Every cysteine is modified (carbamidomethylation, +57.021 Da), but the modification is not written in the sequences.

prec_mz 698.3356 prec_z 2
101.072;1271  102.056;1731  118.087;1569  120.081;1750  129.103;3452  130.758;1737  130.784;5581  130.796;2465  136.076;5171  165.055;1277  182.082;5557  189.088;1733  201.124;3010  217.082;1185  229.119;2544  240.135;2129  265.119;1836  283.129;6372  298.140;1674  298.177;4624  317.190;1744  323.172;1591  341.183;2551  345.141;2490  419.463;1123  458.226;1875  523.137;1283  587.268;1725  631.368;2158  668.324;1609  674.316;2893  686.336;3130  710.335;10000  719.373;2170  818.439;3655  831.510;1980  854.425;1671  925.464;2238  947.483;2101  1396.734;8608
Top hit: VSEQLEPAATSTY, fairly confident
Elemental formula: C60H94N14O24 | Share of listed intensity explained: 45% | Bonds covered: 5 of 12 | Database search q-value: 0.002 | Precursor neutral mass: 1394.657 Da
Ions assigned:
101.072;1271 [Q immonium]  102.056;1731 [E immonium]  118.087;1569 [?]  120.081;1750 [?]  129.103;3452 [?]  130.758;1737 [?]  130.784;5581 [?]  130.796;2465 [?]  136.076;5171 [Y immonium]  165.055;1277 [?]  182.082;5557 [y1]  189.088;1733 [?]  201.124;3010 [?]  217.082;1185 [?]  229.119;2544 [?]  240.135;2129 [PAA internal]  265.119;1836 [y2-H2O]  283.129;6372 [y2]  298.140;1674 [b3-H2O]  298.177;4624 [?]  317.190;1744 [?]  323.172;1591 [?]  341.183;2551 [PAAT internal]  345.141;2490 [SEQ internal]  419.463;1123 [?]  458.226;1875 [SEQL internal]  523.137;1283 [?]  587.268;1725 [?]  631.368;2158 [?]  668.324;1609 [b6-H2O]  674.316;2893 [?]  686.336;3130 [b6]  710.335;10000 [y7]  719.373;2170 [?]  818.439;3655 [?]  831.510;1980 [?]  854.425;1671 [b8]  925.464;2238 [b9]  947.483;2101 [?]  1396.734;8608 [?]

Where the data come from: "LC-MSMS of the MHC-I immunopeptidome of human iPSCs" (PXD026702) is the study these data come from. The specimen is from Homo sapiens. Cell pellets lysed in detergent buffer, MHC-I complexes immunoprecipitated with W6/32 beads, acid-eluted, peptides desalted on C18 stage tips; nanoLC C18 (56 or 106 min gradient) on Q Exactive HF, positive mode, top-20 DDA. Digestion enzyme: none used. Tandem mass spectra were obtained on Q Exactive HF.